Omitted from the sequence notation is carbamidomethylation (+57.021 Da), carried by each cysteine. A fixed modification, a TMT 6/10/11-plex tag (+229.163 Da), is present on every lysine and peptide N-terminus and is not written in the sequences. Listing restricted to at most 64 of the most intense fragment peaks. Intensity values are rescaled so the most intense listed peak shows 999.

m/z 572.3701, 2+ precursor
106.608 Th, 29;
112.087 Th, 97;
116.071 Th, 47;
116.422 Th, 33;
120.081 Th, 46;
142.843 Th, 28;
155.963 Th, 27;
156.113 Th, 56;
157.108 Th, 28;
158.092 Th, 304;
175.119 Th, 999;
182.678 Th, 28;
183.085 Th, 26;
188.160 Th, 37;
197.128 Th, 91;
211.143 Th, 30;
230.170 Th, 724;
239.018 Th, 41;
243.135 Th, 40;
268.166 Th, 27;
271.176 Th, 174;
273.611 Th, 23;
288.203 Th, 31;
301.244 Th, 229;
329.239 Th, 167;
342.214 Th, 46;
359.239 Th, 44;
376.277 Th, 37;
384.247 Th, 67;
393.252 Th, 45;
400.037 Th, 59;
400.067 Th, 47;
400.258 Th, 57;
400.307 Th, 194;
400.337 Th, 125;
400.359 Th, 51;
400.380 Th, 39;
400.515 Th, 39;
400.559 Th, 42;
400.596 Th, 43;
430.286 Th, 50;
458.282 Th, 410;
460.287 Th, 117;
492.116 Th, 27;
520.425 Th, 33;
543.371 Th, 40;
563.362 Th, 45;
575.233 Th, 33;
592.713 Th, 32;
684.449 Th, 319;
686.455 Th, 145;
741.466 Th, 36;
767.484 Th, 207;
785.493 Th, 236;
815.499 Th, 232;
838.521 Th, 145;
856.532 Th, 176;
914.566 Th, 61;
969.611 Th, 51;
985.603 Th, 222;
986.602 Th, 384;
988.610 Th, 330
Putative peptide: VEILTALR - confident, 99%
Modified residues: only the fixed ones
Molecular formula: C49[13C]4H95N12[15N]O14
Calculated mass: 1142.7226 Da
Precursor error: +2.7 ppm
Intensity explained: 66%
Bonds covered: 6 of 7
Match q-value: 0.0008
Neutral mass: 1142.726 Da
Stretches of unproven order: none
Peak identities: imm. R-NH3 at 112.087 | y1-H2O at 157.108 | y1-NH3 at 158.092 | y1 at 175.119 | cleaved tag at 230.170 | EI internal at 243.135 | y2-NH3 at 271.176 | y2 at 288.203 | a1 at 301.244 | b1 at 329.239 | y3-NH3 at 342.214 | y3 at 359.239 | a2 at 430.286 | b2 at 458.282 | y4 at 460.287 | a3 at 543.371 | p-H2O++ at 563.362 | b4 at 684.449 | y6 at 686.455 | b5-H2O at 767.484 | b5 at 785.493 | y7 at 815.499 | b6-H2O at 838.521 | b6 at 856.532 | b7 at 969.611

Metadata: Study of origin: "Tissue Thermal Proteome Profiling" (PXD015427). Origin (species): Rattus norvegicus. Proteins were proteolysed with trypsin. Fragmentation was carried out by HCD, with Q Exactive as the instrument.